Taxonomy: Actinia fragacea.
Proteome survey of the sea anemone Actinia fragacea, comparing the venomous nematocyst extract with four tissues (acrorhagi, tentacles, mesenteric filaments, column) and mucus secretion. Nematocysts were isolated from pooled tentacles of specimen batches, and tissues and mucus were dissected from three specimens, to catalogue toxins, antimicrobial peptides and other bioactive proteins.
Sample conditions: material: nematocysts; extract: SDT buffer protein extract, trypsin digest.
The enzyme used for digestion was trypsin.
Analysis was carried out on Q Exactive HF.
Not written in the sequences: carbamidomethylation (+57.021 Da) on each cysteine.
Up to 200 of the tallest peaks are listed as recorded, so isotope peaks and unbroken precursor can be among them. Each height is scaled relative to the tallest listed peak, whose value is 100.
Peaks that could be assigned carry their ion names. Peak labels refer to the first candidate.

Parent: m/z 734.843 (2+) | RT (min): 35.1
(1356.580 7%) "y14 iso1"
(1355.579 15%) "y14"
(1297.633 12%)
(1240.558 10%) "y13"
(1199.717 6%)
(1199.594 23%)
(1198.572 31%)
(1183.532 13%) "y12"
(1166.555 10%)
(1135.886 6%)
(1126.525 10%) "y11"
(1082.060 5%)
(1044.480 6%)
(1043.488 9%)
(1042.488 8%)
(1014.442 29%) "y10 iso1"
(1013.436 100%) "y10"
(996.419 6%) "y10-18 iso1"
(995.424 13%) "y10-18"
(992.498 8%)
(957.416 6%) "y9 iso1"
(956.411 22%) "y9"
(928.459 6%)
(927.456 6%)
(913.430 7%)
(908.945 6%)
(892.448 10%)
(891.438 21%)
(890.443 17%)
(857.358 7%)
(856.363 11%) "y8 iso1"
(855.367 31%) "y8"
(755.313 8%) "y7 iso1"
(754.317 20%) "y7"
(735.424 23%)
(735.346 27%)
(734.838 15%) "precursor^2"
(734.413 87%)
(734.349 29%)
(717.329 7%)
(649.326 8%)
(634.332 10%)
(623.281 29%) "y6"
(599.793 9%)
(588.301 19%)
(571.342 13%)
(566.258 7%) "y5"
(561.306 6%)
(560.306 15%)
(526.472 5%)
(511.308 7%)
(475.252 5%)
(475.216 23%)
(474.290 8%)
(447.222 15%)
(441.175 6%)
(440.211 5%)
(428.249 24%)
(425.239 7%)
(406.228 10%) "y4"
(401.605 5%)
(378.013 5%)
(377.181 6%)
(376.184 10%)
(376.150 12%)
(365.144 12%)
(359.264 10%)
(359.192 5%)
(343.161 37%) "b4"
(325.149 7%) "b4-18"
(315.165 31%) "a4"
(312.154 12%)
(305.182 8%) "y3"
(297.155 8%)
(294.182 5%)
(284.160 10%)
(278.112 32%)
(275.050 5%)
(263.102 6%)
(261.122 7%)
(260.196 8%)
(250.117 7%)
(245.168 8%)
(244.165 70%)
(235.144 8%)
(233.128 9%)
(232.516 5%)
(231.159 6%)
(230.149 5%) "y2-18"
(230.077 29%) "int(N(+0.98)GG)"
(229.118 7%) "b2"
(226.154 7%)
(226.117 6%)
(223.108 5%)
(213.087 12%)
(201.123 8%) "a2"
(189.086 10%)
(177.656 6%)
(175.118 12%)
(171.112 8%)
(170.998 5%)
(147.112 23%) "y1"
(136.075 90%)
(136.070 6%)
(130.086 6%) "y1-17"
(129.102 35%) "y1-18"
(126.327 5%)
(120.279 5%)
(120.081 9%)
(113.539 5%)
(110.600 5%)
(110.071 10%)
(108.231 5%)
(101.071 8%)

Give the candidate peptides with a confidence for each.
LN(+0.98)GGLGTTMGCTGTK
Confidence: 0.99

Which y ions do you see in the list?
y1, y3, y4, y5, y6, y7, y8, y9, y10, y11, y12, y13 and y14.

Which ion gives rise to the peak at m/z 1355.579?
Assignment for m/z 1355.579: y14, i.e. the last 14 residues (NGGLGTTMGCTGTK), charge 1+.

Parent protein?
UTP--glucose-1-phosphate uridylyltransferase (LOC116294383, A0A6P8HYV3, Actinia tenebrosa), residues 108 to 122.

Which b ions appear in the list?
b2 and b4.